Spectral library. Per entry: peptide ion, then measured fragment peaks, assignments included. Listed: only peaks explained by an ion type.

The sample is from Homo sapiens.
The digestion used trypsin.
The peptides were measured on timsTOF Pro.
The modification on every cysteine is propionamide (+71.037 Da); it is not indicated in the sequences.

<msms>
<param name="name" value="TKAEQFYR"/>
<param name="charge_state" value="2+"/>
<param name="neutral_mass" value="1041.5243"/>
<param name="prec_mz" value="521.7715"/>
<msms>
  <ion mz="230.153" intensity="3.2" ann="b2"/>
  <ion mz="301.190" intensity="2.1" ann="b3"/>
  <ion mz="338.183" intensity="3.4" ann="y2"/>
  <ion mz="471.246" intensity="2.8" ann="y7^2"/>
  <ion mz="485.256" intensity="8.1" ann="y3"/>
  <ion mz="596.288" intensity="2.6" ann="y4-NH3"/>
  <ion mz="613.314" intensity="9.8" ann="y4"/>
  <ion mz="742.353" intensity="31.6" ann="y5"/>
  <ion mz="795.366" intensity="4.7" ann="y6-H2O"/>
  <ion mz="813.389" intensity="100.0" ann="y6"/>
  <ion mz="941.479" intensity="3.6" ann="y7"/>
  <ion mz="1042.535" intensity="25.2" ann="prec"/>
</msms>
</msms>
Confidence: 99%

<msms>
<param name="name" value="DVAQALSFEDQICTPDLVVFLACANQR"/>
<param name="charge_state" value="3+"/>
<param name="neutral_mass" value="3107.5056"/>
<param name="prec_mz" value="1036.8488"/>
<msms>
  <ion mz="326.170" intensity="10.5" ann="internal PDL"/>
  <ion mz="414.201" intensity="15.7" ann="b4"/>
  <ion mz="417.222" intensity="10.2" ann="y3"/>
  <ion mz="425.238" intensity="14.0" ann="internal PDLV"/>
  <ion mz="485.238" intensity="26.8" ann="b5"/>
  <ion mz="488.252" intensity="10.2" ann="y4"/>
  <ion mz="524.308" intensity="4.9" ann="internal PDLVV"/>
  <ion mz="570.325" intensity="9.3" ann="a6"/>
  <ion mz="598.320" intensity="44.9" ann="b6"/>
  <ion mz="662.302" intensity="66.4" ann="y5"/>
  <ion mz="667.337" intensity="5.3" ann="b7-H2O"/>
  <ion mz="733.342" intensity="82.0" ann="y6"/>
  <ion mz="814.402" intensity="12.7" ann="b8-H2O"/>
  <ion mz="832.420" intensity="14.9" ann="b8"/>
  <ion mz="846.430" intensity="44.3" ann="y7"/>
  <ion mz="961.472" intensity="19.7" ann="b9"/>
  <ion mz="993.493" intensity="100.0" ann="y8"/>
  <ion mz="1092.563" intensity="59.5" ann="y9"/>
  <ion mz="1191.633" intensity="14.5" ann="y10"/>
  <ion mz="1204.547" intensity="16.6" ann="b11"/>
  <ion mz="1317.631" intensity="8.1" ann="b12"/>
  <ion mz="1516.791" intensity="49.0" ann="y13"/>
  <ion mz="1617.839" intensity="7.7" ann="y14"/>
  <ion mz="2016.963" intensity="11.1" ann="b18"/>
  <ion mz="2116.044" intensity="25.8" ann="b19"/>
  <ion mz="2447.204" intensity="5.1" ann="b22"/>
</msms>
</msms>
Confidence: 99%

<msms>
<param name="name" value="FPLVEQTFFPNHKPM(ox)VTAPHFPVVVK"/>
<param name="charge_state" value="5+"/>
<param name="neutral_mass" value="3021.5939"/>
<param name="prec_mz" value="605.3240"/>
<msms>
  <ion mz="245.130" intensity="18.1" ann="b2"/>
  <ion mz="296.197" intensity="20.9" ann="internal PVV"/>
  <ion mz="310.215" intensity="19.8" ann="internal PLV"/>
  <ion mz="345.246" intensity="20.3" ann="y3"/>
  <ion mz="358.214" intensity="15.7" ann="b3"/>
  <ion mz="429.285" intensity="17.4" ann="a4"/>
  <ion mz="444.326" intensity="16.7" ann="y4"/>
  <ion mz="457.285" intensity="20.8" ann="b4"/>
  <ion mz="541.369" intensity="100.0" ann="y5"/>
  <ion mz="586.328" intensity="35.7" ann="b5"/>
  <ion mz="688.439" intensity="63.3" ann="y6"/>
  <ion mz="714.391" intensity="20.5" ann="b6"/>
  <ion mz="797.414" intensity="49.1" ann="b7-H2O"/>
  <ion mz="815.434" intensity="18.0" ann="b7"/>
  <ion mz="825.503" intensity="21.7" ann="y7"/>
  <ion mz="922.551" intensity="50.9" ann="y8"/>
  <ion mz="1437.790" intensity="25.9" ann="y13"/>
  <ion mz="1914.044" intensity="39.7" ann="y17"/>
  <ion mz="2061.101" intensity="29.9" ann="y18"/>
</msms>
</msms>
Confidence: 99%